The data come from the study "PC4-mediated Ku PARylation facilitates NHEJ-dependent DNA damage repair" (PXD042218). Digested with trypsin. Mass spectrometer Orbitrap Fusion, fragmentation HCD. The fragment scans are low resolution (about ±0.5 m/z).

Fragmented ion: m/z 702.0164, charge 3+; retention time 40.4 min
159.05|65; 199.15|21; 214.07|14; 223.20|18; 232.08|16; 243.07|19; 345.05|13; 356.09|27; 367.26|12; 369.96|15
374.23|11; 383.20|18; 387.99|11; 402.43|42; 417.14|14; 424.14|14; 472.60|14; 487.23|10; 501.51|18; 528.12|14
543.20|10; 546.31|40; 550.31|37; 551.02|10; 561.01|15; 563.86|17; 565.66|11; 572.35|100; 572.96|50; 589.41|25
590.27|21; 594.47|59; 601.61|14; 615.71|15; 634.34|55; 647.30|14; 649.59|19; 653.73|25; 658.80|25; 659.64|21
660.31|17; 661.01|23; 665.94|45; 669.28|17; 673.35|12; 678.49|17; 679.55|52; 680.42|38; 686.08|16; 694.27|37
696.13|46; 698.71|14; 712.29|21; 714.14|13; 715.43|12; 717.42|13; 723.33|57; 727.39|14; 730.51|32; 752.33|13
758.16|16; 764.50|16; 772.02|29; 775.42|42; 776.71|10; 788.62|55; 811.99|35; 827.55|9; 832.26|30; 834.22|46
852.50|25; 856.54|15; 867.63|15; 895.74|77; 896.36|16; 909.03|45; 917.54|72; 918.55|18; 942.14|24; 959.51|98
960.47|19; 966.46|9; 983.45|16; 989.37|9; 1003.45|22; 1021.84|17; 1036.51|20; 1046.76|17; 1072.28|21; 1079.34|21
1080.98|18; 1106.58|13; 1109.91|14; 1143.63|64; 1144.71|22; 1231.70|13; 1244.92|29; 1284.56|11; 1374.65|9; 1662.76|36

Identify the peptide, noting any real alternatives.
1) SVKSAKDGTSPEEEIEIER | firm, 99%

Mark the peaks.
417.14 is y3, 546.31 is y4, 788.62 is y6, 917.54 is y7, 1046.76 is y8, 1143.63 is y9, 572.35 is y9^2+, 752.33 is y13^2+, 895.74 is y16^2+, 959.51 is y17^2+, 673.35 is y18^3+, 402.43 is b4, 594.47 is b12^2+, 658.80 is b13^2+, 723.33 is b14^2+, 856.54 is b9-H2O, 159.05 is a2, 696.13 is precursor-H2O^3+, 918.55 is y7 iso1, 1144.71 is y9 iso1

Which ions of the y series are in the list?
y3, y4, y6, y7, y8, y9, y13, y16, y17 and y18.